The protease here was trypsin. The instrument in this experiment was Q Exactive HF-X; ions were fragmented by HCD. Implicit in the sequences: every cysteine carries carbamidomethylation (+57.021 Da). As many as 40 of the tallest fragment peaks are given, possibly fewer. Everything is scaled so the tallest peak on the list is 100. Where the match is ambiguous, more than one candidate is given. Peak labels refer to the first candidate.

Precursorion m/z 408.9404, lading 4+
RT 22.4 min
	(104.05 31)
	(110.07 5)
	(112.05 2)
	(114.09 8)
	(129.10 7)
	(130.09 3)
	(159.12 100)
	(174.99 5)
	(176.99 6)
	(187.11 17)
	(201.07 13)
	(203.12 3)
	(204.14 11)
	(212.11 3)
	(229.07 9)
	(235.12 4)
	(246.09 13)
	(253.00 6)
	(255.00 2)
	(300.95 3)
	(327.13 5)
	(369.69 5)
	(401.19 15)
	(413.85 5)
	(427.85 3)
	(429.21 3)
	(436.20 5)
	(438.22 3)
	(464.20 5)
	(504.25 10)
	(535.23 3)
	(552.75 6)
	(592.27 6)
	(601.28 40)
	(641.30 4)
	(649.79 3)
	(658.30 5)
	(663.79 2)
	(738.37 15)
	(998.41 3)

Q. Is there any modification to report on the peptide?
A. Negative.

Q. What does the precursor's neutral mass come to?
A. The neutral mass is 1631.732 Da, from (m/z − 1.00728) × 4.

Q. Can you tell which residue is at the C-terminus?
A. Lysine, written K.

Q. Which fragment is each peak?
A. {"204.14": "y2 +GK", "504.25": "y6", "738.37": "y8 +PH", "369.69": "y8^2", "438.22": "y9^2 +H", "552.75": "y11^2 +ND", "601.28": "y12^2 +P", "401.19": "y12^3", "658.30": "y13^2 +N", "187.11": "b2 +SV", "129.10": "y1-H2O", "130.09": "y1-NH3", "429.21": "y5-H2O", "592.27": "y12-H2O^2", "649.79": "y13-NH3^2", "159.12": "a2", "212.11": "int. NP", "235.12": "int. HP", "246.09": "int. MN", "327.13": "int. PND", "464.20": "int. PNDH", "535.23": "int. PHGGGE", "104.05": "M immonium", "110.07": "H immonium"}

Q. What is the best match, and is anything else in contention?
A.
1. SVMNPNDHPHGGGEGK: 99%

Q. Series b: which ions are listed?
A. b2.

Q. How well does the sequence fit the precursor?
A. theoretical_mz=408.9350; error=+13.1 ppm.

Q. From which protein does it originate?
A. Large ribosomal subunit protein uL2 (rplB, A0AB35G078, Leuconostoc gelidum), residues 223 to 238; the same sequence is also encoded elsewhere (other genes: 3).

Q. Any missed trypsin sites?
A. None.